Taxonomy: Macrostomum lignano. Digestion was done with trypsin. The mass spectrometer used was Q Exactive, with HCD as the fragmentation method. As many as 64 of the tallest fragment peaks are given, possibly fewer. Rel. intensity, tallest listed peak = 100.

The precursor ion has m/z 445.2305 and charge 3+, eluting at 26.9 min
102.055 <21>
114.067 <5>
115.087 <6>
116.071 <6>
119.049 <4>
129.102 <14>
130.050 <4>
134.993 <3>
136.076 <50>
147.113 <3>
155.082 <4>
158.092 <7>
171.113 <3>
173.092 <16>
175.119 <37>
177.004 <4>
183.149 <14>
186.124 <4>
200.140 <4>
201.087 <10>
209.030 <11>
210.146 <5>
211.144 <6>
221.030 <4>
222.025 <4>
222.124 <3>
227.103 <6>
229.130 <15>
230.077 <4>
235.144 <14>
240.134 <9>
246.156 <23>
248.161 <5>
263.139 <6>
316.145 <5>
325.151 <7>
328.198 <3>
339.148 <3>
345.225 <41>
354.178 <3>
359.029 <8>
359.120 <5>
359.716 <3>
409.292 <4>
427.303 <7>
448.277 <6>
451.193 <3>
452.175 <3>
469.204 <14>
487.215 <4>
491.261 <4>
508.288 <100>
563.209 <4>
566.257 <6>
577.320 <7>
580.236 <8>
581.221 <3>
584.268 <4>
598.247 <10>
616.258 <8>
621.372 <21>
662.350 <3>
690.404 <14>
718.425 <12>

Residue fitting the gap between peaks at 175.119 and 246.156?
The gap amounts to 71.037; the matching residue is alanine (A) at residue mass 71.037.

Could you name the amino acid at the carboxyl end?
Arginine, R.

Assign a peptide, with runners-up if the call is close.
EKNDEPLYVAR
Assignment confidence: confident

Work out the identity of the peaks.
- 508.288: y4
- 136.076: immonium Y
- 345.225: y3
- 175.119: y1
- 246.156: y2
- 102.055: a1
- 621.372: y5
- 229.130: y2-NH3
- 235.144: YV-CO internal
- 183.149: PL-CO internal
- 469.204: b4-H2O
- 718.425: y6
- 598.247: b5-H2O
- 240.134: b2-H2O
- 616.258: b5
- 158.092: y1-NH3
- 263.139: YV internal
- 227.103: EP internal
- 211.144: PL internal
- 359.120: NDE internal
- 487.215: b4
- 230.077: ND internal
- 491.261: y4-NH3
- 328.198: y3-NH3
- 354.178: b3-H2O
- 359.716: y6^2+
- 171.113: VA internal

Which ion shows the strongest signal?
Peak at m/z 508.288, assigned y4: the last 4 residues (YVAR), charge 1+.

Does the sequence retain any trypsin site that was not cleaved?
1, C-terminal to K2.

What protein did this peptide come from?
Uncharacterized protein (BOX15_Mlig001642g1, A0A267DUP9), residues 109 to 119 (other genes whose proteins hold it: 3).